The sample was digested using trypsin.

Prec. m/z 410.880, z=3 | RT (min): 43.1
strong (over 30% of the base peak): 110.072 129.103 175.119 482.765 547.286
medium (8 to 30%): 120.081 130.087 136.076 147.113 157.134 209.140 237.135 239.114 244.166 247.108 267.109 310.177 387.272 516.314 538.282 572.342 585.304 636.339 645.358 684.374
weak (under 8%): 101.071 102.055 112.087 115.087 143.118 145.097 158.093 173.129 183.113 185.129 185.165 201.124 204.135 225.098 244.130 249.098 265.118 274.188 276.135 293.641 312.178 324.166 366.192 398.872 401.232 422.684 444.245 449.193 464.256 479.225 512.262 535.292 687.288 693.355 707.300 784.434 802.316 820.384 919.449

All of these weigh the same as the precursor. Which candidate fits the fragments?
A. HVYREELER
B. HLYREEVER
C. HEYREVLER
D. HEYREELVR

Candidate D. Number of matched b and y ions: 3 for A, 2 for B, 8 for C and 12 for D.

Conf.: 99%
Interpreted peaks: y1 at 175.119 | y2 at 274.188 | y3 at 387.272 | y4 at 516.314 | y5 at 645.358 | y6++ at 401.232 | y7++ at 482.765 | y8++ at 547.286 | b2 at 267.109 | b4++ at 293.641 | b6++ at 422.684 | b7++ at 479.225 | y1-NH3 at 158.093 | y6-NH3 at 784.434 | y8-H2O++ at 538.282 | b2-H2O at 249.098 | a2 at 239.114 | Imm-E at 102.055 | Imm-H at 110.072 | Imm-R-NH3 at 112.087 | Imm-Y at 136.076